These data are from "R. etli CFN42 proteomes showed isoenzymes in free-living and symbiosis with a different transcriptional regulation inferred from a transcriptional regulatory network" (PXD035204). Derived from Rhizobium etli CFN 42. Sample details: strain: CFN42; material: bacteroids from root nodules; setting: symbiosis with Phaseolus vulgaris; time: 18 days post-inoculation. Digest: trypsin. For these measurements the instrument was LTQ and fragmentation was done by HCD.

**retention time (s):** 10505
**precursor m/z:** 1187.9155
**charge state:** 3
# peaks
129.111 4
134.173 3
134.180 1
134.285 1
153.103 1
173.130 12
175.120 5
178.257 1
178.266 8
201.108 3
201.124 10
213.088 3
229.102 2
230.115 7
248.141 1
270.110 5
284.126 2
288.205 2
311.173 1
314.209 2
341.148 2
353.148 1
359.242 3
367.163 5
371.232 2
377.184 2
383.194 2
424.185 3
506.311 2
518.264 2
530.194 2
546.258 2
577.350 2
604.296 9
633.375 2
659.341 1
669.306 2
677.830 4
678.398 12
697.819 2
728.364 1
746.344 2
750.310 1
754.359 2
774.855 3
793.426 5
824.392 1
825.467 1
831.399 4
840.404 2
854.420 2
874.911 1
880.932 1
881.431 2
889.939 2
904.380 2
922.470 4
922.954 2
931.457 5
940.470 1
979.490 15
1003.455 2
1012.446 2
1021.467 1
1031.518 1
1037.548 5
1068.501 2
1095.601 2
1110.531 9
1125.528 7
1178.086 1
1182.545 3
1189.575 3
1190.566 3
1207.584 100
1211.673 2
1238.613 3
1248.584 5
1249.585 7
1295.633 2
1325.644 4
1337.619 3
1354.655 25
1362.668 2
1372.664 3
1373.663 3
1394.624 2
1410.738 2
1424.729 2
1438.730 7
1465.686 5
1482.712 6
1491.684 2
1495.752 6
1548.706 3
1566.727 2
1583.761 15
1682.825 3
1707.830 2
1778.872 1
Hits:
#1 SILGPDYIVHDDLGPDATVTQFPMGEDTAFALR 0.99
Formula: C159H241N39O52S | Theoretical neutral mass: 3560.7134 Da | Matched intensity: 73% | Bonds covered: 23 of 32 | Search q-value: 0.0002 | Protein: Glycosyltransferase protein (pssH, Q2K5A2) | Taxon: Rhizobium etli | Neutral mass: 3560.725 Da | Stretches of unproven order: S1-I2, P5-D12, P15-D16
Fragment matches: y1 +R = 175.12; y2 +L = 288.21; y3 +A = 359.24; y4 +F = 506.31; y5 +A = 577.35; y6 +T = 678.40; y7 +D = 793.43; y8 +E = 922.47; y9 +G = 979.49; y10 +M = 1110.53; y11 +P = 1207.58; y11 2+ = 604.30; y12 +F = 1354.66; y12 2+ = 677.83; y13 +Q = 1482.71; y14 +T = 1583.76; y15 +V = 1682.83; b2 +SI = 201.12; b3 +L = 314.21; b4 +G = 371.23; b12 = 1325.64; b13 +L = 1438.73; b14 +G = 1495.75; b16 +PD = 1707.83; b16 2+ = 854.42; b17 +A = 1778.87; b17 2+ = 889.94; b18 2+ +T = 940.47; b22 2+ = 1178.09; y11-H2O = 1189.58; y11-NH3 = 1190.57; y12-NH3 = 1337.62; y13-NH3 = 1465.69; y14-NH3 = 1566.73; b7-H2O = 728.36; b17-H2O 2+ = 880.93; b18-H2O 2+ = 931.46; b20-H2O 2+ = 1031.52; a2 = 173.13; a13 = 1410.74; int. PM-CO = 201.11; int. PD = 213.09; int. PM = 229.10; int. TQ = 230.12; int. GPD = 270.11; int. PDA = 284.13; int. GPDA = 341.15; int. TQF = 377.18; int. LGPD = 383.19; int. PMGED = 530.19; b17-H2O 2+ M+1 = 881.43